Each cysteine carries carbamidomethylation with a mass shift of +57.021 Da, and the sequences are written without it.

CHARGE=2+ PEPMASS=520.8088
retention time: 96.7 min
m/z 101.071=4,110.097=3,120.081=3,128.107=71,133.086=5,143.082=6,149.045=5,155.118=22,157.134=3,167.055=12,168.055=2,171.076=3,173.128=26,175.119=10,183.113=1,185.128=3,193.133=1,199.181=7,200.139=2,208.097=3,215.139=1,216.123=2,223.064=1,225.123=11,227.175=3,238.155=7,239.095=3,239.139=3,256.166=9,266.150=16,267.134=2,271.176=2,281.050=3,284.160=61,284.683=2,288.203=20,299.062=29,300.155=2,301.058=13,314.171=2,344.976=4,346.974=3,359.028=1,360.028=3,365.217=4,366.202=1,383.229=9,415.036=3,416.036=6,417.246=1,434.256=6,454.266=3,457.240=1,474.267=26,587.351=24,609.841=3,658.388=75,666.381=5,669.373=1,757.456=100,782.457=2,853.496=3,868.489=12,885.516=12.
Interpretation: [+42.0106]-LQVALGELR (99%)
PTMs: acetylation on the N-terminus
Chemical formula: C46H81N13O14
Calculated monoisotopic mass: 1039.6026 Da
Precursor error: +0.4 ppm
Share of listed intensity explained: 69%
Backbone bonds with an ion: 8 of 8
From protein: E3 ubiquitin-protein ligase TRIM21 (TRIM21, P19474)
Position in protein: 139-147
Precursor neutral mass: 1039.603 Da
Order not shown by the fragments: none
Fragment matches:
Q immonium	101.071
a1	128.107
internal AL-28	157.134
y1	175.119
internal AL	185.128
a2	256.166
b2-18	266.150
b2-17	267.134
y2-17	271.176
b2	284.160
y2	288.203
internal LGE	300.155
b3-18	365.217
b3-17	366.202
b3	383.229
y3	417.246
y8-18(2+)	434.256
b4	454.266
y4-17	457.240
y4	474.267
y5	587.351
y6	658.388
y7	757.456
y8-17	868.489
y8	885.516

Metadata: Sample origin: Homo sapiens. Sample conditions: strain: Kit225; material: T-cells; silac mix: unstimulated (light), IL-2 5 min (medium), IL-15 5 min (heavy); method: triple SILAC, Q Exactive; extract: phosphotyrosine immunoprecipitation. Protein digestion was performed with trypsin. The method of fragmentation was HCD.